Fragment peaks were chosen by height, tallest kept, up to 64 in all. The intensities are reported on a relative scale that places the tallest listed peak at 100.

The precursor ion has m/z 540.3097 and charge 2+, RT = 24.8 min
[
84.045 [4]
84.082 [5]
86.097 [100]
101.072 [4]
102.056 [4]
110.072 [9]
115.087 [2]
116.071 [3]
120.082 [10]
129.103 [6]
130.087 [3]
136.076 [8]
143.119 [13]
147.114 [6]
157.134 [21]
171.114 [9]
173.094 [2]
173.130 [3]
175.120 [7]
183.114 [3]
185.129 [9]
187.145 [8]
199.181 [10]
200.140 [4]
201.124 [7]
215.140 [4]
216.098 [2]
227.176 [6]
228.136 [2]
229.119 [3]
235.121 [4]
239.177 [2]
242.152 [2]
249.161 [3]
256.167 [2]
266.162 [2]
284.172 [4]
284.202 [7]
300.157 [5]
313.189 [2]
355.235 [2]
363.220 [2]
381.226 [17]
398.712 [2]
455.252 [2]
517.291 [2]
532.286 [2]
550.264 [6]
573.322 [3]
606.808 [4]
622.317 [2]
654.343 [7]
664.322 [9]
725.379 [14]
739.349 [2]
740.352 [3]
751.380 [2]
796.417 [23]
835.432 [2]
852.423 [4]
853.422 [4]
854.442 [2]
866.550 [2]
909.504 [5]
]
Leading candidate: GLIAALC(cam)PHK 99%
Modifications: carbamidomethylation on C7 | Elemental formula: C48H82N14O12S | Calculated mass: 1078.5957 Da | Matched intensity: 65% | Bond coverage: 7 of 9 | Protein match: Monocyte differentiation antigen CD14 (CD14, Q9TTT3) | Organism: Equus caballus | Precursor neutral mass: 1078.605 Da
Peak assignments:
| m/z | ion |
|---|---|
| 147.114 | y1 |
| 284.172 | y2 |
| 381.226 | y3 |
| 654.343 | y5 |
| 725.379 | y6 |
| 796.417 | y7 |
| 398.712 | y7^2 |
| 909.504 | y8 |
| 455.252 | y8^2 |
| 171.114 | b2 |
| 355.235 | b4 |
| 129.103 | y1-H2O |
| 130.087 | y1-NH3 |
| 266.162 | y2-H2O |
| 143.119 | a2 |
| 157.134 | internal IA-CO |
| 185.129 | internal IA |
| 199.181 | internal LI-CO |
| 227.176 | internal LI |
| 235.121 | internal PH |
| 256.167 | internal IAA |
| 84.082 | immonium K-NH3 |
| 86.097 | immonium L/I |
| 110.072 | immonium H |

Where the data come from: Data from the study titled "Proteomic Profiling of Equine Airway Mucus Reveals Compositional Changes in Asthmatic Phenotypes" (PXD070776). Taxonomy: Equus caballus. The proteins were cleaved with trypsin. The instrument was Q Exactive HF, and the fragmentation method was HCD.